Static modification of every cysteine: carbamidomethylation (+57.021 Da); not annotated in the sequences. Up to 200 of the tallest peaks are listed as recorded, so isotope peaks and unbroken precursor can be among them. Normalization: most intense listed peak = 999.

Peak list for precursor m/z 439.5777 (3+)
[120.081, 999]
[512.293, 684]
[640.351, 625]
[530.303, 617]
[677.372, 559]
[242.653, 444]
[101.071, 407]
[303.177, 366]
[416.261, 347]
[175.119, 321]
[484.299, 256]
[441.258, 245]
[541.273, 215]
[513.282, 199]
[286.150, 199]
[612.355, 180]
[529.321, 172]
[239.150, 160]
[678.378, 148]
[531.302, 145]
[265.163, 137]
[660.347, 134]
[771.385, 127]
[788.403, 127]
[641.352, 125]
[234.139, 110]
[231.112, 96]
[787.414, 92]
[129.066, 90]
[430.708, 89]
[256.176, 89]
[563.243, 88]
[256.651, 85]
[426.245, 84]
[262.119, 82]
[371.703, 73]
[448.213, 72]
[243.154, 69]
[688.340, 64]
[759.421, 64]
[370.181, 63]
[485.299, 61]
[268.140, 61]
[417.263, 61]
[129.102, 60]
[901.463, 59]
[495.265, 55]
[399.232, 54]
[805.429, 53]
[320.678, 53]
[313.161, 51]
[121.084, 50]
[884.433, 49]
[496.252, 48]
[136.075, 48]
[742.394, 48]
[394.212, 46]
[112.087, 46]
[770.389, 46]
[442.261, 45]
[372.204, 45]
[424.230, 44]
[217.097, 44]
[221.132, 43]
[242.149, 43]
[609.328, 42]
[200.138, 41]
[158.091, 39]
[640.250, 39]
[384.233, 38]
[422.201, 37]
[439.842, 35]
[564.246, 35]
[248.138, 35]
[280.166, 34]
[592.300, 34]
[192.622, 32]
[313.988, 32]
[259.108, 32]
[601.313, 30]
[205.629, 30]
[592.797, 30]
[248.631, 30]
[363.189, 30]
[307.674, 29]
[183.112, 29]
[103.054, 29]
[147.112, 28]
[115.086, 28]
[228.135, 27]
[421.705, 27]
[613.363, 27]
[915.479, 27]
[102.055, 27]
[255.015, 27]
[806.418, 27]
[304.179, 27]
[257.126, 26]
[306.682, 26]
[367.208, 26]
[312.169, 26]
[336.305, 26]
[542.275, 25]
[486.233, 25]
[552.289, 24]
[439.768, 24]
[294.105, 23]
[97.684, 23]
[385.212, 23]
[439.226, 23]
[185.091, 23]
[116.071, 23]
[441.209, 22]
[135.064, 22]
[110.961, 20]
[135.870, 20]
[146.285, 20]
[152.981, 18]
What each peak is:
120.081: b2-NH3++
512.293: b5
640.351: b6
530.303: y4
677.372: y5
101.071: imm Q
303.177: y2
416.261: y3
175.119: y1
484.299: a5
441.258: b4
513.282: y4-NH3
286.150: y2-NH3
612.355: a6
239.150: b2-NH3
678.378: y5 iso1
531.302: y4 iso1
660.347: y5-NH3
788.403: y6-NH3
641.352: b6 iso1
787.414: b7
129.066: int GA
256.176: b2
256.651: b5++
262.119: int FN
759.421: a7
485.299: a5 iso1
417.263: y3 iso1
901.463: b8
495.265: b5-NH3
399.232: y3-NH3
805.429: y6
320.678: b6++
884.433: b8-NH3
394.212: b7++
112.087: imm R-NH3
770.389: b7-NH3
442.261: b4 iso1
424.230: b4-NH3
221.132: b4++
242.149: int IQ
609.328: y10++
200.138: int NI-CO
158.091: y1-NH3
384.233: b3
248.138: b5-NH3++
192.622: b3++
228.135: int NI
613.363: a6 iso1
304.179: y2 iso1
257.126: int QGA
367.208: b3-NH3
312.169: b6-NH3++
385.212: b7-H2O++
Best match: VRQGAQFNIQR
Reliability: secure, 99%
Molecular formula: C56H93N21O16
Calculated mass: 1315.7109 Da
Precursor error: +0.3 ppm
Matched intensity: 71%
Bond coverage: 10 of 10
Precursor neutral mass: 1315.711 Da
Order taken from the database: none

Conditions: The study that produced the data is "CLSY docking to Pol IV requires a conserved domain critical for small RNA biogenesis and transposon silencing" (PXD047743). Material from Arabidopsis thaliana was analysed. Flower tissue immunoprecipitation, methanol/ammonium acetate precipitation, reduction, alkylation, trypsin digestion; Easy-nanoLC-1000 coupled to Q-Exactive Plus, data-dependent acquisition, 160 min gradient. Recorded for this sample: material: flowers, immunoprecipitated. The proteins had been digested by trypsin.